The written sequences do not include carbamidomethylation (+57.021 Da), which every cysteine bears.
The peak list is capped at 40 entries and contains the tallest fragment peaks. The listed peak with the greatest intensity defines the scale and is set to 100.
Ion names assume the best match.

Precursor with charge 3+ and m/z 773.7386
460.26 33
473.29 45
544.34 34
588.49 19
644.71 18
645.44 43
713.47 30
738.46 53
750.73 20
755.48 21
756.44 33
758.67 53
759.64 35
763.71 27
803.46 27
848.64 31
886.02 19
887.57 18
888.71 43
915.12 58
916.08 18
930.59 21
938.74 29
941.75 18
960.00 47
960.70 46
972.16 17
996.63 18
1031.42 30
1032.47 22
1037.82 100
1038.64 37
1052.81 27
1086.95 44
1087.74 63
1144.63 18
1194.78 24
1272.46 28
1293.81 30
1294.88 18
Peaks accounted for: 473.29 -> y4, 544.34 -> y5, 588.49 -> y10^2, 645.44 -> y6, 758.67 -> y7 or y13^2, 803.46 -> b7, 887.57 -> y8, 888.71 -> b15^2, 915.12 -> b16-H2O^2, 972.16 -> b17-H2O^2, 1031.42 -> b9, 1032.47 -> b9+i, 1037.82 -> b18^2, 1052.81 -> y18^2, 1086.95 -> b19^2, 1144.63 -> b10
Match: SQVQFNVEVLCQELTANIVK
Posterior probability: 99%
Modified residues: only the fixed ones; Precursor error: -0.0 ppm; Intensity explained: 45%; Cleavages seen: 10 of 19; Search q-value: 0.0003; Protein: GRAM domain-containing protein 2B (GRAMD2B, Q96HH9); Position in protein: 397-416; Species: Homo sapiens; Residues whose order the peaks leave open: S1-Q2, V3-V7, E8-V9, C11-Q12, E13-L14, N17-I18

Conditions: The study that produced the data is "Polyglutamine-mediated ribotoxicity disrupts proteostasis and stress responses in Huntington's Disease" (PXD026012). The study covers Homo sapiens and Mus musculus. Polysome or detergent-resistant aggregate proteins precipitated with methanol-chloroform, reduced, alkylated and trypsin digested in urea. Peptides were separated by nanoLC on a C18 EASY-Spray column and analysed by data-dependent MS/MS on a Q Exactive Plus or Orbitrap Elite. Experimental condition: method: CID, ion trap MS/MS peak list (MaxQuant). Protein digestion was performed with trypsin. Fragment m/z values are accurate only to about 0.5.